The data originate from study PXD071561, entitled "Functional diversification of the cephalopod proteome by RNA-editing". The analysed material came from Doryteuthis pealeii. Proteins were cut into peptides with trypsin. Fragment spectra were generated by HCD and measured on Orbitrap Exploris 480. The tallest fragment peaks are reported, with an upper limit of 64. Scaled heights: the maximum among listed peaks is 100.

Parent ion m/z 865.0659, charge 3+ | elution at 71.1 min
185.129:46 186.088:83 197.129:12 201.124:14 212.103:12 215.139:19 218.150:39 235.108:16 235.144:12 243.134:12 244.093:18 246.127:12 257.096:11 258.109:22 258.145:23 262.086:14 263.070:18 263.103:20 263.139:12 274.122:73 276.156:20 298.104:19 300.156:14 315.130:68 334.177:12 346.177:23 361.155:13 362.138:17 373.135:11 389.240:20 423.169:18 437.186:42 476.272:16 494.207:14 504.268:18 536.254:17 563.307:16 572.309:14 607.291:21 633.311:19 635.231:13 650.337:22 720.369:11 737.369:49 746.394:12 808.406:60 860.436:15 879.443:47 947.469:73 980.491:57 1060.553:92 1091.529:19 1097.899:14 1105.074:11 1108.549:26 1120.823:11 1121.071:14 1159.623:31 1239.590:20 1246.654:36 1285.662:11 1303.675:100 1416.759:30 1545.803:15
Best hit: LC[Carbamidomethyl]YVALDFDQEMQTAASSSSLEK (prob. 0.99)
Modified residues: carbamidomethylation on C2; Molecular formula: C110H173N27O41S2; Calculated mass: 2592.1724 Da; Error: +1.3 ppm; Share of listed intensity explained: 40%; Bond coverage: 16 of 22; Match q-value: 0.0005; Precursor neutral mass: 2592.176 Da; Order taken from the database: L1-C2, D7-E11, E22-K23
Assignments:
246.127 → a2
258.145 → y2-18
274.122 → b2
276.156 → y2
300.156 → internal ALD
334.177 → internal YVA
361.155 → internal MQT
373.135 → internal DQE
389.240 → y3
423.169 → internal C[Carbamidomethyl]YV
437.186 → b3
476.272 → y4
494.207 → internal C[Carbamidomethyl]YVA
536.254 → b4
563.307 → y5
607.291 → b5
633.311 → y6-17
650.337 → y6
720.369 → b6
737.369 → y7
808.406 → y8
879.443 → y9
980.491 → y10
1091.529 → y11-17
1108.549 → y11
1239.590 → y12